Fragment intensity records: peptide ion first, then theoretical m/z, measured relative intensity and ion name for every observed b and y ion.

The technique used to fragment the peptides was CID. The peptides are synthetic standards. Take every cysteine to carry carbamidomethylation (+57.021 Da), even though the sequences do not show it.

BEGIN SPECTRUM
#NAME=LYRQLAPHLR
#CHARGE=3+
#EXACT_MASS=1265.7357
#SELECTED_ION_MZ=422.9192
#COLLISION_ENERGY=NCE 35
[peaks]
pk 175.12 3 (y1),
pk 213.13 5 (y3(2+)),
pk 217.13 1 (b3(2+)),
pk 261.66 30 (y4(2+)),
pk 277.15 1 (b2),
pk 281.16 1 (b4(2+)),
pk 288.20 6 (y2),
pk 297.18 3 (y5(2+)),
pk 337.70 6 (b5(2+)),
pk 353.72 1 (y6(2+)),
pk 373.22 12 (b6(2+)),
pk 421.75 1 (b7(2+)),
pk 425.26 2 (y3),
pk 433.26 2 (b3),
pk 490.28 2 (b8(2+)),
pk 495.80 5 (y8(2+)),
pk 522.31 100 (y4),
pk 546.82 1 (b9(2+)),
pk 561.31 7 (b4),
pk 577.33 11 (y9(2+)),
pk 593.35 5 (y5),
pk 674.40 6 (b5),
pk 706.44 1 (y6),
pk 745.44 17 (b6),
pk 834.49 1 (y7),
pk 842.49 1 (b7),
pk 979.55 1 (b8),
pk 990.60 1 (y8)
END SPECTRUM

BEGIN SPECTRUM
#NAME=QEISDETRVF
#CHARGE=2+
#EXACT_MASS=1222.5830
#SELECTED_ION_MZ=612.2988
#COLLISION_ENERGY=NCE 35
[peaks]
pk 258.11 3 (b2),
pk 265.15 3 (y2),
pk 326.18 2 (y5(2+)),
pk 371.19 3 (b3),
pk 421.26 4 (y3),
pk 427.21 2 (y7(2+)),
pk 458.22 1 (b4),
pk 480.23 4 (b8(2+)),
pk 522.30 16 (y4),
pk 529.76 100 (b9(2+)),
pk 548.27 5 (y9(2+)),
pk 573.25 3 (b5),
pk 651.35 5 (y5),
pk 702.29 2 (b6),
pk 766.37 4 (y6),
pk 803.34 1 (b7),
pk 853.41 10 (y7),
pk 959.44 2 (b8),
pk 966.49 4 (y8),
pk 1058.51 5 (b9),
pk 1095.53 1 (y9)
END SPECTRUM

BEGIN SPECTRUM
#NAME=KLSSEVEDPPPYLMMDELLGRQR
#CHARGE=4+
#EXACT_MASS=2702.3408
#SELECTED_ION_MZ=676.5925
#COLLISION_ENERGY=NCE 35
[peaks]
pk 210.47 1 (y5(3+)),
pk 230.14 1 (y3(2+)),
pk 242.19 2 (b2),
pk 248.16 1 (y6(3+)),
pk 273.15 1 (b5(2+)),
pk 291.18 1 (y7(3+)),
pk 303.18 1 (y2),
pk 315.20 1 (y5(2+)),
pk 322.68 2 (b6(2+)),
pk 329.22 2 (b3),
pk 329.52 2 (y8(3+)),
pk 373.20 5 (y9(3+)),
pk 387.21 8 (b7(2+)),
pk 416.25 2 (b4),
pk 436.26 3 (y7(2+)),
pk 444.72 17 (b8(2+)),
pk 454.57 2 (y11(3+)),
pk 459.28 2 (y3),
pk 493.25 22 (b9(2+)),
pk 493.77 22 (y8(2+)),
pk 508.93 3 (y12(3+)),
pk 516.30 2 (y4),
pk 541.77 10 (b10(2+)),
pk 545.29 14 (b5),
pk 559.29 9 (y9(2+)),
pk 590.30 6 (b11(2+)),
pk 624.81 11 (y10(2+)),
pk 629.38 6 (y5),
pk 644.32 100 (y16(3+)),
pk 644.36 100 (b6),
pk 687.34 4 (y17(3+)),
pk 720.36 11 (y18(3+)),
pk 728.37 5 (b13(2+)),
pk 742.47 4 (y6),
pk 762.89 7 (y12(2+)),
pk 763.37 11 (y19(3+)),
pk 773.40 27 (b7),
pk 792.38 4 (y20(3+)),
pk 793.89 8 (b14(2+)),
pk 811.41 65 (y13(2+)),
pk 821.39 9 (y21(3+)),
pk 843.75 5 (b22(3+)),
pk 859.94 45 (y14(2+)),
pk 871.51 10 (y7),
pk 888.43 67 (b8),
pk 908.47 88 (y15(2+)),
pk 916.93 1 (b16(2+)),
pk 965.98 50 (y16(2+)),
pk 981.45 4 (b17(2+)),
pk 985.48 7 (b9),
pk 986.54 8 (y8),
pk 1082.54 2 (b10),
pk 1094.53 1 (b19(2+)),
pk 1117.58 2 (y9),
pk 1144.56 1 (y19(2+)),
pk 1179.59 1 (b11),
pk 1201.09 1 (b21(2+)),
pk 1231.59 1 (y21(2+)),
pk 1248.62 1 (y10),
pk 1288.13 1 (y22(2+)),
pk 1342.65 1 (b12),
pk 1361.70 1 (y11),
pk 1524.77 1 (y12),
pk 1961.89 1 (b17)
END SPECTRUM

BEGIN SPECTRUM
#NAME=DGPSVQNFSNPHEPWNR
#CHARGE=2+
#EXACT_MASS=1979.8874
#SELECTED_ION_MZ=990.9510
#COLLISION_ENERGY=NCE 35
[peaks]
pk 289.16 1 (y2),
pk 357.14 1 (b4),
pk 456.21 1 (b5),
pk 475.24 1 (y3),
pk 525.25 1 (y8(2+)),
pk 572.29 73 (y4),
pk 584.27 1 (b6),
pk 642.30 1 (y10(2+)),
pk 698.31 1 (b7),
pk 699.32 1 (y11(2+)),
pk 701.34 13 (y5),
pk 705.31 1 (b13(2+)),
pk 763.35 4 (y12(2+)),
pk 812.88 4 (y13(2+)),
pk 838.40 3 (y6),
pk 845.38 3 (b8),
pk 856.40 1 (y14(2+)),
pk 903.90 1 (b16(2+)),
pk 904.93 9 (y15(2+)),
pk 932.41 2 (b9),
pk 933.44 100 (y16(2+)),
pk 935.45 48 (y7),
pk 1046.45 6 (b10),
pk 1049.49 9 (y8),
pk 1136.52 12 (y9),
pk 1143.51 1 (b11),
pk 1280.57 9 (b12),
pk 1283.59 6 (y10),
pk 1397.63 8 (y11),
pk 1409.61 47 (b13),
pk 1506.66 1 (b14),
pk 1525.69 7 (y12),
pk 1624.76 1 (y13),
pk 1692.74 1 (b15),
pk 1711.79 1 (y14),
pk 1806.78 2 (b16),
pk 1808.85 1 (y15)
END SPECTRUM

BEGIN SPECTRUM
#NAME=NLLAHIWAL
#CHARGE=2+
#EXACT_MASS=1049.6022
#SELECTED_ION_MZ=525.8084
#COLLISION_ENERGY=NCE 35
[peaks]
pk 203.14 19 (y2),
pk 228.13 18 (b2),
pk 275.16 1 (b5(2+)),
pk 341.22 19 (b3),
pk 355.70 1 (y6(2+)),
pk 389.22 15 (y3),
pk 412.24 28 (y7(2+)),
pk 412.26 28 (b4),
pk 424.74 7 (b7(2+)),
pk 460.26 100 (b8(2+)),
pk 468.79 6 (y8(2+)),
pk 502.30 17 (y4),
pk 549.31 1 (b5),
pk 639.36 3 (y5),
pk 662.40 11 (b6),
pk 710.40 30 (y6),
pk 823.48 49 (y7),
pk 848.48 38 (b7),
pk 919.51 40 (b8),
pk 936.57 1 (y8)
END SPECTRUM

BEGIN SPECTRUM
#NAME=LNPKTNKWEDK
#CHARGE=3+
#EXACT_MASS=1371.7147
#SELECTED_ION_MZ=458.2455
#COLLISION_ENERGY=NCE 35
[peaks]
pk 147.11 1 (y1),
pk 196.09 1 (y3(2+)),
pk 227.14 1 (b4(2+)),
pk 228.13 14 (b2),
pk 262.14 4 (y2),
pk 277.67 1 (b5(2+)),
pk 289.13 1 (y4(2+)),
pk 325.19 1 (b3),
pk 334.69 1 (b6(2+)),
pk 353.18 1 (y5(2+)),
pk 391.18 1 (y3),
pk 398.74 1 (b7(2+)),
pk 410.20 1 (y6(2+)),
pk 453.28 1 (b4),
pk 460.73 1 (y7(2+)),
pk 491.78 1 (b8(2+)),
pk 524.77 1 (y8(2+)),
pk 554.33 1 (b5),
pk 556.30 4 (b9(2+)),
pk 573.30 100 (y9(2+)),
pk 577.26 3 (y4),
pk 613.81 7 (b10(2+)),
pk 630.32 14 (y10(2+)),
pk 668.37 1 (b6),
pk 705.36 1 (y5),
pk 796.47 1 (b7),
pk 819.40 1 (y6),
pk 920.45 1 (y7),
pk 982.55 1 (b8),
pk 1048.54 1 (y8)
END SPECTRUM

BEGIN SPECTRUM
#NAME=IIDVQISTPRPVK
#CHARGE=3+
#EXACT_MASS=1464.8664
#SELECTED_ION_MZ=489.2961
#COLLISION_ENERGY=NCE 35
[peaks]
pk 147.11 1 (y1),
pk 172.12 1 (y3(2+)),
pk 227.18 5 (b2),
pk 246.18 1 (y2),
pk 250.17 1 (y4(2+)),
pk 298.70 1 (y5(2+)),
pk 342.20 1 (b3),
pk 343.23 1 (y3),
pk 349.22 1 (y6(2+)),
pk 392.74 1 (y7(2+)),
pk 441.27 1 (b4),
pk 449.28 1 (y8(2+)),
pk 499.34 1 (y4),
pk 513.31 4 (y9(2+)),
pk 562.84 3 (y10(2+)),
pk 569.33 1 (b5),
pk 596.39 1 (y5),
pk 610.85 1 (b11(2+)),
pk 620.36 100 (y11(2+)),
pk 660.39 1 (b12(2+)),
pk 676.90 6 (y12(2+)),
pk 682.41 1 (b6),
pk 697.44 1 (y6),
pk 769.45 1 (b7),
pk 784.47 1 (y7),
pk 870.49 1 (b8),
pk 897.55 1 (y8),
pk 967.55 1 (b9),
pk 1025.61 1 (y9)
END SPECTRUM

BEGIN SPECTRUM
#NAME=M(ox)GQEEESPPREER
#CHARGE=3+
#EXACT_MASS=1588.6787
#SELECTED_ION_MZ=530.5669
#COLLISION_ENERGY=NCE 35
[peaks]
pk 175.12 4 (y1),
pk 205.06 10 (b2),
pk 217.11 1 (y3(2+)),
pk 304.16 25 (y2),
pk 333.12 16 (b3),
pk 343.68 3 (y5(2+)),
pk 392.21 63 (y6(2+)),
pk 433.20 1 (y3),
pk 435.73 94 (y7(2+)),
pk 462.17 15 (b4),
pk 500.25 75 (y8(2+)),
pk 564.77 75 (y9(2+)),
pk 579.25 1 (b10(2+)),
pk 589.31 1 (y4),
pk 591.21 7 (b5),
pk 629.29 100 (y10(2+)),
pk 643.77 20 (b11(2+)),
pk 686.36 2 (y5),
pk 693.32 53 (y11(2+)),
pk 708.29 5 (b12(2+)),
pk 720.25 7 (b6),
pk 721.83 69 (y12(2+)),
pk 783.41 1 (y6),
pk 807.28 6 (b7),
pk 870.44 1 (y7),
pk 904.34 1 (b8),
pk 999.49 1 (y8)
END SPECTRUM

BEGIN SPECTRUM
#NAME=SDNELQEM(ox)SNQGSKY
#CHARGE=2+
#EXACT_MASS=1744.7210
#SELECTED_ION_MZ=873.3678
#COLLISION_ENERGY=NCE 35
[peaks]
pk 310.18 12 (y2),
pk 317.11 2 (b3),
pk 392.19 1 (y7(2+)),
pk 397.21 9 (y3),
pk 446.15 18 (b4),
pk 454.23 34 (y4),
pk 465.70 1 (y8(2+)),
pk 530.22 1 (y9(2+)),
pk 559.24 30 (b5),
pk 582.29 17 (y5),
pk 594.25 1 (y10(2+)),
pk 650.80 6 (y11(2+)),
pk 687.29 32 (b6),
pk 696.33 26 (y6),
pk 715.32 7 (y12(2+)),
pk 772.34 27 (y13(2+)),
pk 782.83 11 (b14(2+)),
pk 783.36 71 (y7),
pk 816.34 24 (b7),
pk 829.85 1 (y14(2+)),
pk 930.40 56 (y8),
pk 963.37 27 (b8),
pk 1050.40 12 (b9),
pk 1059.44 100 (y9),
pk 1164.45 17 (b10),
pk 1187.50 86 (y10),
pk 1292.51 37 (b11),
pk 1300.58 37 (y11),
pk 1349.53 12 (b12),
pk 1429.63 8 (y12),
pk 1436.56 26 (b13),
pk 1543.67 1 (y13),
pk 1564.65 1 (b14),
pk 1658.70 1 (y14)
END SPECTRUM

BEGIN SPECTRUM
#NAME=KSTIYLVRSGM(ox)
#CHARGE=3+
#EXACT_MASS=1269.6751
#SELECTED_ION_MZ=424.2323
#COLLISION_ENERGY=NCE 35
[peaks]
pk 159.09 1 (b3(2+)),
pk 166.05 13 (y1),
pk 216.13 1 (b2),
pk 223.07 3 (y2),
pk 283.14 28 (y5(2+)),
pk 297.17 11 (b5(2+)),
pk 310.11 24 (y3),
pk 317.18 1 (b3),
pk 339.68 52 (y6(2+)),
pk 353.71 38 (b6(2+)),
pk 403.24 58 (b7(2+)),
pk 430.27 19 (b4),
pk 466.21 40 (y4),
pk 481.30 52 (b8(2+)),
pk 524.81 12 (b9(2+)),
pk 528.28 5 (y9(2+)),
pk 553.32 40 (b10(2+)),
pk 565.28 100 (y5),
pk 571.80 24 (y10(2+)),
pk 593.33 64 (b5),
pk 678.36 21 (y6),
pk 706.41 27 (b6),
pk 805.48 1 (b7),
pk 841.42 1 (y7),
pk 954.51 1 (y8)
END SPECTRUM

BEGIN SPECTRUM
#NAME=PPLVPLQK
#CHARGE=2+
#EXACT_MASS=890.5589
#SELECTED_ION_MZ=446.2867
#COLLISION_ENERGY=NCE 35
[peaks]
pk 147.11 5 (y1),
pk 195.11 2 (b2),
pk 243.16 1 (y4(2+)),
pk 275.17 2 (y2),
pk 292.69 1 (y5(2+)),
pk 308.20 3 (b3),
pk 349.23 1 (y6(2+)),
pk 388.26 1 (y3),
pk 397.76 100 (y7(2+)),
pk 407.27 19 (b4),
pk 485.31 23 (y4),
pk 504.32 2 (b5),
pk 584.38 15 (y5),
pk 617.40 13 (b6),
pk 697.46 14 (y6),
pk 745.46 14 (b7),
pk 794.51 28 (y7)
END SPECTRUM

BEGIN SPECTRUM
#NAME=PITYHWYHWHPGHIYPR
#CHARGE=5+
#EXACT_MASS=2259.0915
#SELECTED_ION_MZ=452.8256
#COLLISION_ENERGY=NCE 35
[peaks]
pk 159.09 10 (imm W),
pk 175.12 6 (y1),
pk 211.14 12 (b2),
pk 218.12 1 (y3(2+)),
pk 248.14 1 (y6(3+)),
pk 272.17 56 (y2),
pk 274.66 17 (y4(2+)),
pk 280.49 6 (y7(3+)),
pk 306.66 18 (b5(2+)),
pk 312.19 5 (b3),
pk 326.18 10 (y8(3+)),
pk 343.19 12 (y5(2+)),
pk 371.70 6 (y6(2+)),
pk 388.20 28 (y9(3+)),
pk 399.70 7 (b6(2+)),
pk 420.23 100 (y7(2+)),
pk 428.87 15 (b9(3+)),
pk 433.89 31 (y10(3+)),
pk 435.24 54 (y3),
pk 474.56 6 (b10(3+)),
pk 475.26 19 (b4),
pk 488.24 38 (y11(3+)),
pk 488.76 38 (y8(2+)),
pk 548.32 24 (y4),
pk 549.76 78 (b8(2+)),
pk 550.27 78 (y12(3+)),
pk 571.60 100 (b13(3+)),
pk 595.96 21 (y13(3+)),
pk 609.30 12 (b14(3+)),
pk 612.31 9 (b5),
pk 642.80 7 (b9(2+)),
pk 650.31 3 (y14(3+)),
pk 650.33 3 (y10(2+)),
pk 663.65 6 (b15(3+)),
pk 683.99 9 (y15(3+)),
pk 685.38 3 (y5),
pk 711.33 7 (b10(2+)),
pk 721.69 1 (y16(3+)),
pk 731.86 2 (y11(2+)),
pk 742.40 2 (y6),
pk 788.37 7 (b12(2+)),
pk 798.39 1 (b6),
pk 824.90 1 (y12(2+)),
pk 839.45 3 (y7),
pk 856.90 23 (b13(2+)),
pk 913.44 1 (b14(2+)),
pk 961.46 3 (b7),
pk 1098.52 1 (b8),
pk 1162.59 1 (y9)
END SPECTRUM

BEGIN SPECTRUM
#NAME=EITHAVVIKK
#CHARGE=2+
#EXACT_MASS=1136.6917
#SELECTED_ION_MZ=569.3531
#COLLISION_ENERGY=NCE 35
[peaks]
pk 243.13 8 (b2),
pk 275.21 20 (y2),
pk 293.72 1 (y5(2+)),
pk 326.18 12 (b6(2+)),
pk 344.18 2 (b3),
pk 388.29 21 (y3),
pk 397.77 28 (y7(2+)),
pk 448.29 100 (y8(2+)),
pk 481.24 23 (b4),
pk 487.36 27 (y4),
pk 496.30 21 (b9(2+)),
pk 504.83 40 (y9(2+)),
pk 552.28 83 (b5),
pk 586.43 28 (y5),
pk 651.35 19 (b6),
pk 657.47 49 (y6),
pk 750.41 41 (b7),
pk 794.52 28 (y7),
pk 863.50 54 (b8),
pk 895.57 39 (y8),
pk 991.59 50 (b9),
pk 1008.66 2 (y9)
END SPECTRUM

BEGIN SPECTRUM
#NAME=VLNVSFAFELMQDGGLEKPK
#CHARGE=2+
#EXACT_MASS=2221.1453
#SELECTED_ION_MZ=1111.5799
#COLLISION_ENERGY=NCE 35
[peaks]
pk 327.20 4 (b3),
pk 372.26 8 (y3),
pk 426.27 8 (b4),
pk 501.30 6 (y4),
pk 513.30 3 (b5),
pk 551.78 4 (y10(2+)),
pk 608.32 2 (y11(2+)),
pk 614.39 4 (y5),
pk 660.37 4 (b6),
pk 671.41 9 (y6),
pk 728.43 55 (y7),
pk 731.41 11 (b7),
pk 746.38 8 (y13(2+)),
pk 843.46 25 (y8),
pk 855.43 9 (y15(2+)),
pk 878.48 15 (b8),
pk 898.95 24 (y16(2+)),
pk 948.48 17 (y17(2+)),
pk 971.52 21 (y9),
pk 990.00 16 (b18(2+)),
pk 1005.50 27 (y18(2+)),
pk 1007.52 22 (b9),
pk 1038.53 19 (b19(2+)),
pk 1102.56 100 (y10),
pk 1120.60 9 (b10),
pk 1215.64 51 (y11),
pk 1251.64 12 (b11),
pk 1344.68 35 (y12),
pk 1379.70 7 (b12),
pk 1491.75 43 (y13),
pk 1494.73 13 (b13),
pk 1551.75 3 (b14),
pk 1562.79 40 (y14),
pk 1608.77 5 (b15),
pk 1709.86 19 (y15),
pk 1721.86 6 (b16),
pk 1796.89 21 (y16),
pk 1850.90 5 (b17),
pk 1895.96 1 (y17),
pk 1978.99 7 (b18)
END SPECTRUM